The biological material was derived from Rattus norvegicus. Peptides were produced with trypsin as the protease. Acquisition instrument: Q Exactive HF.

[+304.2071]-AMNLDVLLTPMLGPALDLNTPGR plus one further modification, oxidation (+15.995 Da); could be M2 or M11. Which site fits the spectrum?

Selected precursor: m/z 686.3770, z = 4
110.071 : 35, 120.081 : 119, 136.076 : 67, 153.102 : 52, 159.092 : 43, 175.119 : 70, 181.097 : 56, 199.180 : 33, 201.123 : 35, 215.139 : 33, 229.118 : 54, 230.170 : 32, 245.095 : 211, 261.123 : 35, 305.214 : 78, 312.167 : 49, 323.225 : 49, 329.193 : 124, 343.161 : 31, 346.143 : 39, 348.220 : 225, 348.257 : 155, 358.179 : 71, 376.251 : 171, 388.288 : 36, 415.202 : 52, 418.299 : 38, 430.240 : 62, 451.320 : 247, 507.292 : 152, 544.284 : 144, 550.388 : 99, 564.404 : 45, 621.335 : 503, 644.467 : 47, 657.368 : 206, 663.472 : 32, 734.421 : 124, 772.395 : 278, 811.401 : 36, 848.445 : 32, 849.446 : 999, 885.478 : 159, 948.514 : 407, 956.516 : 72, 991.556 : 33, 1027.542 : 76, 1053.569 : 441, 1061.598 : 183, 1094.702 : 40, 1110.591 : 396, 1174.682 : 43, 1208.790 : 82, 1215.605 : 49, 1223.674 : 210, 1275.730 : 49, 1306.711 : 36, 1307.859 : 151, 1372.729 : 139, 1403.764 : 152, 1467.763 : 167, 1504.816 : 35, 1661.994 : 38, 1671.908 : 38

It sits on M11: [+304.2071]-AMNLDVLLTPM[+15.9949]LGPALDLNTPGR. b3 at 621.335, b5 at 849.446 and b6 at 948.514: consistent with M11, not with M2.

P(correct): 99%
Fragment annotation: 175.119 (y1), 201.123 (internal LD-CO), 215.139 (internal LT), 229.118 (internal LD), 245.095 (internal PM[+15.9949]), 305.214 (tag ion), 312.167 (y3-NH3), 329.193 (y3), 343.161 (internal NLD), 346.143 (internal TPM[+15.9949]), 348.257 (a1), 358.179 (internal PM[+15.9949]L), 376.251 (b1), 415.202 (internal PM[+15.9949]LG), 430.240 (y4), 507.292 (b2), 544.284 (y5), 621.335 (b3), 657.368 (y6), 734.421 (b4), 772.395 (y7), 849.446 (b5), 885.478 (y8), 948.514 (b6), 956.516 (y9), 1053.569 (y10), 1061.598 (b7), 1110.591 (y11), 1174.682 (b8), 1223.674 (y12), 1275.730 (b9), 1306.711 (y13-CH4SO), 1403.764 (y14-CH4SO), 1467.763 (y14), 1504.816 (y15-CH4SO), 1671.908 (b13-H2O)